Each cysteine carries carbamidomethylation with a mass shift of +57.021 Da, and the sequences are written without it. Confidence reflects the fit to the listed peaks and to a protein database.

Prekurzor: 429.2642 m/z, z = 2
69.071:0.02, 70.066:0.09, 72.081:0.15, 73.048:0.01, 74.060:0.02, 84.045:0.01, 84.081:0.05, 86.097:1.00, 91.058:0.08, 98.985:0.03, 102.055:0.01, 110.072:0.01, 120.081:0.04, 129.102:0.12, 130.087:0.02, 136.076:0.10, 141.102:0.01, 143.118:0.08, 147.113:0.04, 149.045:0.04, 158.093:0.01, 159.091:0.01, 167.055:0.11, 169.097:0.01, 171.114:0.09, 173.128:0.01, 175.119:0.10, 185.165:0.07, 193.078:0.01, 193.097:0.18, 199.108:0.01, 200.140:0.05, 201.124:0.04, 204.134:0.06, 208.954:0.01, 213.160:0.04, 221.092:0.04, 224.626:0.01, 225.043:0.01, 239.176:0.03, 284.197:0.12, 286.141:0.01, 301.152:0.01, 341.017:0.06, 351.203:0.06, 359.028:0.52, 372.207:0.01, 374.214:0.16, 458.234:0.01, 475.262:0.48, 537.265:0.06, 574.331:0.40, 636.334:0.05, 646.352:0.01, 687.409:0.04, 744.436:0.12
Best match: LGLVKGDR (0.40) / LGIVTGAAR (0.35) / something unlisted (0.25)
More than one peptide fits the precursor and some of the fragments.
Neutral mass: 856.514 Da
Labelled peaks for the first candidate: 72.081 Imm-V, 84.081 Imm-K-NH3, 86.097 Imm-L/I, 143.118 a2, 158.093 y1-NH3, 171.114 b2, 175.119 y1, 185.165 internal-LV-CO, 213.160 internal-LV, 284.197 b3, 301.152 internal-KGD, 458.234 y4-NH3, 475.262 y4, 574.331 y5, 687.409 y6, 744.436 y7

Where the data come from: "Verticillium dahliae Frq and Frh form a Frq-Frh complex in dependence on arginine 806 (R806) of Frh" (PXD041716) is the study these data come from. The biological material was derived from Verticillium dahliae JR2. Sample conditions: strain: JR2; material: mycelium; medium: simulated xylem medium; time: 2 days; extract: GFP pull-down eluate. Proteolysis was carried out with trypsin. Instrument for these spectra: Q Exactive HF. Multiply charged fragments may be listed at their singly charged m/z, since the data were charge-deconvoluted.